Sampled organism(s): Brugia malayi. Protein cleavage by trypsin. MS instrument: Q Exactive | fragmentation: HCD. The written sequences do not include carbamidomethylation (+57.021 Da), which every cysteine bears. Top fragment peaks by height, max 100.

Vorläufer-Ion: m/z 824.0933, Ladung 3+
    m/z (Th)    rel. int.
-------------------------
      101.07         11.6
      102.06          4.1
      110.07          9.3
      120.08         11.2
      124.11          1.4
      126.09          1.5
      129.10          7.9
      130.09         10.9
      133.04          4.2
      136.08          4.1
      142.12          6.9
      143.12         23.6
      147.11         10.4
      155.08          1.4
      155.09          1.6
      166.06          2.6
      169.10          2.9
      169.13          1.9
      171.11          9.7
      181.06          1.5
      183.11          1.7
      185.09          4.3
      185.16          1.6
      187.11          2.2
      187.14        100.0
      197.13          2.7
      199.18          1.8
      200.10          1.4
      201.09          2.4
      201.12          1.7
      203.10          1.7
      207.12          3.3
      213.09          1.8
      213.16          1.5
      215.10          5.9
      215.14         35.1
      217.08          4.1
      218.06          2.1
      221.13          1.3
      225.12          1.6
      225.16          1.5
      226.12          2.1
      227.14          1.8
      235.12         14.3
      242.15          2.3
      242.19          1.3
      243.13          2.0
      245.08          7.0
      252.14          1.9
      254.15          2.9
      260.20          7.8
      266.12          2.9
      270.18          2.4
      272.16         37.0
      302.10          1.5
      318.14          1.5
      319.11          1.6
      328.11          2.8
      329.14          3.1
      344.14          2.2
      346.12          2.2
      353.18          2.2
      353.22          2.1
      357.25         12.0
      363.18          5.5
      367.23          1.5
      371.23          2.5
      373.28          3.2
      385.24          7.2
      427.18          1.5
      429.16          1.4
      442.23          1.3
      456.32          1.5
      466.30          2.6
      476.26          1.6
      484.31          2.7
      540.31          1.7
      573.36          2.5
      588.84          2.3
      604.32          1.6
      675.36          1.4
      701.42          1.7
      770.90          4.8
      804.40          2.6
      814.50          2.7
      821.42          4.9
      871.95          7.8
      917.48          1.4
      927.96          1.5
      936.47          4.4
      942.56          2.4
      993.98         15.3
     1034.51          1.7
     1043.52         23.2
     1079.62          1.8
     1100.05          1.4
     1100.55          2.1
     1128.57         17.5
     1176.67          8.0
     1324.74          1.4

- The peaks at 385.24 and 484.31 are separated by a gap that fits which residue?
  The gap comes to 99.07. The residue that fits is valine (V), residue mass 99.07.

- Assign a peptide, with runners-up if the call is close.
  TIGIVDETTGCFPHQLQAEIIK 0.99

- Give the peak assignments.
  101.07 (Q immonium), 102.06 (E immonium), 110.07 (H immonium), 120.08 (F immonium), 129.10 (y1-H2O), 130.09 (y1-NH3), 133.04 (C(cam) immonium), 143.12 (internal-IG-CO), 147.11 (y1), 171.11 (internal-IG), 185.09 (internal-TT-H2O), 185.16 (internal-IV-CO), 187.11 (internal-VD-CO), 187.14 (y3(2+)), 197.13 (b2-H2O), 200.10 (internal-QA), 201.09 (internal-AE), 203.10 (internal-TT), 207.12 (internal-PH-CO), 213.16 (internal-IV), 215.10 (internal-VD), 215.14 (b2), 217.08 (internal-DE-CO), 218.06 (internal-GC), 225.12 (internal-EI-H2O), 235.12 (internal-PH), 242.15 (internal-QL), 242.19 (y2-H2O), 243.13 (internal-EI), 245.08 (internal-DE), 254.15 (b3-H2O), 260.20 (y2), 266.12 (internal-HQ), 270.18 (internal-GIV), 272.16 (b3), 319.11 (internal-TGC), 328.11 (internal-DET-H2O), 329.14 (internal-QAE), 344.14 (internal-VDE), 346.12 (internal-DET), 357.25 (a4), 363.18 (internal-PHQ), 367.23 (b4-H2O), 373.28 (y3), 385.24 (b4), 442.23 (internal-LQAE), 456.32 (a5), 466.30 (b5-H2O), 476.26 (internal-PHQL), 484.31 (b5), 540.31 (y9(2+)), 573.36 (y5), 588.84 (y10(2+)), 604.32 (internal-PHQLQ), 675.36 (internal-PHQLQA), 701.42 (y6), 770.90 (y13(2+)), 814.50 (y7), 821.42 (y14(2+)), 871.95 (y15(2+)), 927.96 (y16-NH3(2+)), 936.47 (y16(2+)), 942.56 (y8), 993.98 (y17(2+)), 1034.51 (y18-H2O(2+)), 1043.52 (y18(2+)), 1079.62 (y9), 1100.05 (y19(2+)), 1100.55 (y19(2+) M+1), 1128.57 (y20(2+)), 1176.67 (y10)

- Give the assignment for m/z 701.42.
  At m/z 701.42: y6, corresponding to the last 6 residues (QAEIIK), charge 1+.

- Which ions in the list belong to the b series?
  b2, b3, b4 and b5.

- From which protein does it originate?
  Bm2004 (Bm2004, A0A0H5SPE4), residues 262 to 283.